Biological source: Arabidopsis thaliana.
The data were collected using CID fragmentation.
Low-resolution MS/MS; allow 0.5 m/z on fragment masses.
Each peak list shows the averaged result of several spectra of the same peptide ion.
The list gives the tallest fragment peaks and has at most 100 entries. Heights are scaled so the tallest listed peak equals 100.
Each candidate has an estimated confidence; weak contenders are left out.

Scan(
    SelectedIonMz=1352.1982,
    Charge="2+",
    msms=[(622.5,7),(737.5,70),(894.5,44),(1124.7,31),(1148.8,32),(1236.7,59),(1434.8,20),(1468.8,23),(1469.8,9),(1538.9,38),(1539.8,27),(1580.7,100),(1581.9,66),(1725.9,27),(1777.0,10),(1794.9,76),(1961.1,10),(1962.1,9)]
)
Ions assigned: 1538.9 [y(16)]; 622.5 [b(3)]; 737.5 [b(4)]; 1236.7 [b(9)]; 1580.7 [b(12)]; 1961.1 [b(16)]; 894.5 [y(10)-17]; 1434.8 [b(11)-17]; 1539.8 [y(16) isotope]; 1581.9 [b(12) isotope]; 1962.1 [b(16) isotope]
Peptide: [iTRAQ8plex]-LGFDLESVASQEPDPALGNGGLGR
Conf.: fairly high, 90%
Elemental formula: C110[13C]7H187N32[15N]O40
Calculated monoisotopic mass: 2702.3818 Da
Bonds covered: 6 of 23
Protein: Alpha-glucan phosphorylase 1 (PHS1, Q9LIB2)
Residues: 184-207